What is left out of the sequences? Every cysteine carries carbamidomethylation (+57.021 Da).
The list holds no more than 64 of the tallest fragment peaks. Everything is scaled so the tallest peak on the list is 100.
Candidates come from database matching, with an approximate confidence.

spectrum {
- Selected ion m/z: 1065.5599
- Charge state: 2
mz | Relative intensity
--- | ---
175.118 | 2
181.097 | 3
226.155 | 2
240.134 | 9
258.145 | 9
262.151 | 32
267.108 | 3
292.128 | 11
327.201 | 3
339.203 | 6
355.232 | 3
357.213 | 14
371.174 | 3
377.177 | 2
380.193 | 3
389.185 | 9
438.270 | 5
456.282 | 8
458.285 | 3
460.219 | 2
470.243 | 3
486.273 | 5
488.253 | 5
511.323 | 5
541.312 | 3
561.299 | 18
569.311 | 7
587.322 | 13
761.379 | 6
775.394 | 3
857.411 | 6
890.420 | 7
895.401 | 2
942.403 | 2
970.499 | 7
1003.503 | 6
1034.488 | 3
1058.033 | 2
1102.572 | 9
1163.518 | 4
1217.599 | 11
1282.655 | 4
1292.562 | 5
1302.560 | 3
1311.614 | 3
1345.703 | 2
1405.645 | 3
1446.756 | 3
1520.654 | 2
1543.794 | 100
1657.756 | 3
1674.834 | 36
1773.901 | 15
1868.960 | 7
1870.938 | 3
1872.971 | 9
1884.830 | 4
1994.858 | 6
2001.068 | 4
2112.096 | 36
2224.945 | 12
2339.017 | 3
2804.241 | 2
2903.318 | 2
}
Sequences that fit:
- EKVVMPTKDVIEAEAIDSR, confident, 99%
Modified residues: none
Formula: C91H156N24O32S
Calculated mass: 2129.1038 Da
Precursor mass error: +0.7 ppm
Source protein: Thypedin (NEMVEDRAFT_v1g238389, A7RHW3)
Position in protein: 144-162
Organism: Nematostella vectensis
Observed mass: 2129.105 Da
Order taken from the database: P6-T7, A13-E14, A15-I16
Assignments:
ion	m/z
y1	175.12
b2-H2O	240.13
b2	258.15
y2	262.15
int PTK	327.20
b3-H2O	339.20
b3	357.21
y3	377.18
b4-H2O	438.27
b4	456.28
y5	561.30
b5-H2O	569.31
b5	587.32
y7	761.38
y8	890.42
y9	1003.50
y10	1102.57
y11	1217.60
y12	1345.70
y14	1543.79
y15	1674.83
y16	1773.90
b17	1868.96
y17	1872.97
y18	2001.07

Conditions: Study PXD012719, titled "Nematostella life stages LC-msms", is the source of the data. The sample was taken from Nematostella vectensis. The protease used was trypsin. Instrument = Q Exactive. The software merged each recognised isotope cluster into one peak at charge 1.